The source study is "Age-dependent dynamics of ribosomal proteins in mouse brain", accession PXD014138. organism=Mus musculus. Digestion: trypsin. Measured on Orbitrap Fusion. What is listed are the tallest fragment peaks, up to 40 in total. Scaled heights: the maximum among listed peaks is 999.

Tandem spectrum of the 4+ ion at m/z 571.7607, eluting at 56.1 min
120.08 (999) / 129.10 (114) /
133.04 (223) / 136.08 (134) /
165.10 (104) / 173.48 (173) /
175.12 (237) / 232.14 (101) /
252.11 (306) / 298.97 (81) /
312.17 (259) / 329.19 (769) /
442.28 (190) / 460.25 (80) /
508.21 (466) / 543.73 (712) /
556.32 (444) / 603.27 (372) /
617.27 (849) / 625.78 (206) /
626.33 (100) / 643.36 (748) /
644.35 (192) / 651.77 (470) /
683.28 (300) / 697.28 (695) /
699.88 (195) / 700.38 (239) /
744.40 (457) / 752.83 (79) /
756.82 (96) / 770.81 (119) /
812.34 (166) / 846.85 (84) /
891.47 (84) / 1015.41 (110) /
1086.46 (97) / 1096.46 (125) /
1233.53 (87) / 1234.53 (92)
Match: HNAEERYDAFC(+57.02)FTSNLPGR
Confidence: 99%
Alternatives: none
Modified residues: carbamidomethylation on C11
Mass error: +0.4 ppm
Bond coverage: 12 of 18
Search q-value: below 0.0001
Protein match: Hyaluronan and proteoglycan link protein 4 (Hapln4, Q80WM4)
Protein's organism: Mus musculus
Order not fixed by the main ion series: H1-N2, A3-D8
Ions assigned:
120.08	Imm-F
133.04	Imm-C(cam)
136.08	Imm-Y
165.10	y3²⁺
175.12	y1
232.14	y2
252.11	b2
312.17	y3-NH3
329.19	y3
442.28	y4
508.21	b8²⁺
543.73	b9²⁺
556.32	y5
617.27	b10²⁺
643.36	y6
697.28	b11²⁺
744.40	y7
770.81	b12²⁺
812.34	b13-H2O²⁺
891.47	y8
1015.41	b8
1086.46	b9
1233.53	b10
1234.53	b10 13C